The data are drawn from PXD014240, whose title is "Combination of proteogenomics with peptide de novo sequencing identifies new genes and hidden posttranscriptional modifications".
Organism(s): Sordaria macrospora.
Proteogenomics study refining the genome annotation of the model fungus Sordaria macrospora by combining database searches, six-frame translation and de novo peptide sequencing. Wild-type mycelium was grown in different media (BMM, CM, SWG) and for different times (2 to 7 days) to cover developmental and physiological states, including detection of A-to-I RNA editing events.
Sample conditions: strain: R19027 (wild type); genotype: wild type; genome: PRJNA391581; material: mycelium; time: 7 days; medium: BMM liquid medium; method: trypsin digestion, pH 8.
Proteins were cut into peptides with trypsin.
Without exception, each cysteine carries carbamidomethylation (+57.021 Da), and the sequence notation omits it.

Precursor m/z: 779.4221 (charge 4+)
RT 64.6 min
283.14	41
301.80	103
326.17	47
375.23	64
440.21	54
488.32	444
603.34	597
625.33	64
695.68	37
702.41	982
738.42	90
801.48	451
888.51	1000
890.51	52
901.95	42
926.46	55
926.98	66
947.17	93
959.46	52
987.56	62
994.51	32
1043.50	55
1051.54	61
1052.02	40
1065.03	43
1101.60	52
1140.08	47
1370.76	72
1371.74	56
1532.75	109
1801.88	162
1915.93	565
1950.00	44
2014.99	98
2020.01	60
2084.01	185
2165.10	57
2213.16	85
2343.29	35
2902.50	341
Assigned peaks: 375.23: y3 | 488.32: y4 | 603.34: y5 | 702.41: y6 | 801.48: y7 | 888.51: y8 | 1370.76: y13 | 2165.10: y20 | 2902.50: y27 | 326.17: internal-IPD | 440.21: internal-PDLN | 625.33: internal-PDLNGK
ID: VIPDLNGKLTGM(+15.99)SM(+15.99)RVPTANVSVVDLTVR 90%
Mods: oxidation on M12 and oxidation on M14 | Calculated monoisotopic mass: 3113.6577 Da | Error: +0.5 ppm | Share of listed intensity explained: 63% | Bond coverage: 9 of 28 | Protein: Glyceraldehyde-3-phosphate dehydrogenase (GPD, Q8WZN0) | Protein's organism: Sordaria macrospora | Precursor neutral mass: 3113.659 Da | Residues the ladder does not order: V1-I2, P3-L9, T10-V16, P17-V21, T27-R29